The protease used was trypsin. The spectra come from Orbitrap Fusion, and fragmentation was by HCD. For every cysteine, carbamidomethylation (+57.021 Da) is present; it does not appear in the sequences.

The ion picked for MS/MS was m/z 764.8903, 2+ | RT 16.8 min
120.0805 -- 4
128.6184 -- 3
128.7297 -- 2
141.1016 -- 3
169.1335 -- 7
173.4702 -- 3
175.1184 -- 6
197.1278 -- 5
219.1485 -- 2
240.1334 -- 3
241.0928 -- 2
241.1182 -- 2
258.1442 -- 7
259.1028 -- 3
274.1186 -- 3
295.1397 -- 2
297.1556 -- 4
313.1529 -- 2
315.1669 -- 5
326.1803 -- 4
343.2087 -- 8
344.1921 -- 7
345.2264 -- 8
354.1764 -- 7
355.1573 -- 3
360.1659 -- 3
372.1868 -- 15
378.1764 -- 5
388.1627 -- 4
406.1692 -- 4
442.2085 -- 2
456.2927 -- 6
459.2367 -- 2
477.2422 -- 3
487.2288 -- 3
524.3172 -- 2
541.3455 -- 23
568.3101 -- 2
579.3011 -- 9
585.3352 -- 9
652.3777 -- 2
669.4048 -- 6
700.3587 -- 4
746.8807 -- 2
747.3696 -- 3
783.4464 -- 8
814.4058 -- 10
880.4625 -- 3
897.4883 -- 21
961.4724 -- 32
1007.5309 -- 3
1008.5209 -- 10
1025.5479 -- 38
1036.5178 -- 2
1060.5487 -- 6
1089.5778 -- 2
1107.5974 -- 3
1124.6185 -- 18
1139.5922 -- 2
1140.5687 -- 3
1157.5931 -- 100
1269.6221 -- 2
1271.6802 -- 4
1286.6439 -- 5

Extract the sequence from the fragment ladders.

Precursor record: m/z 764.8903 | charge 2+ | neutral mass 1527.766 Da.

Start at 19.018 (water plus a proton) and follow the y series from the C-terminus:
y1 175.1184: +156.1006 = R
y3 343.2087: +168.0903 = perhaps A + P (order unknown)
y4 456.2927: +113.0840 = L/I
y5 585.3352: +129.0425 = E
y6 700.3587: +115.0235 = D
y7 814.4058: +114.0471 = N
y8 961.4724: +147.0666 = F
y9 1060.5487: +99.0763 = V
y10 1157.5931: +97.0444 = P
y11 1286.6439: +129.0508 = E
From the final y ion to the full peptide (MH+): 242.13 = perhaps E + L/I, or K + N (order unknown)

Series: b; read from: N-terminus; start: a proton (1.007):
b? 372.1868: +371.1795 = residues not identified by this step
b? 568.3101: +196.1233 = perhaps P + V (order unknown)

Sequence with mass gaps: <242.13>EPVFNDEL<168.0903>R. L is written for L/I.

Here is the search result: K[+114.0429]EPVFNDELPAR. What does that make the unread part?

242.13: K[+114.0429], 242.138 by calculation
168.0903: PA, 168.090 by calculation
The peptide's calculated mass is 1527.768 Da.

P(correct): 0.99
Peak identities: {"1157.5931": "y10", "961.4724": "y8", "372.1868": "b2", "814.4058": "y7", "585.3352": "y5", "579.3011": "y10++", "343.2087": "y3", "354.1764": "b2-H2O", "344.1921": "a2", "169.1335": "PV-CO internal", "1060.5487": "y9", "456.2927": "y4", "175.1184": "y1", "197.1278": "PV internal", "1286.6439": "y11", "700.3587": "y6", "120.0805": "imm(F)", "326.1803": "y3-NH3", "1140.5687": "y10-NH3", "355.1573": "b2-NH3", "568.3101": "b4", "1139.5922": "y10-H2O"}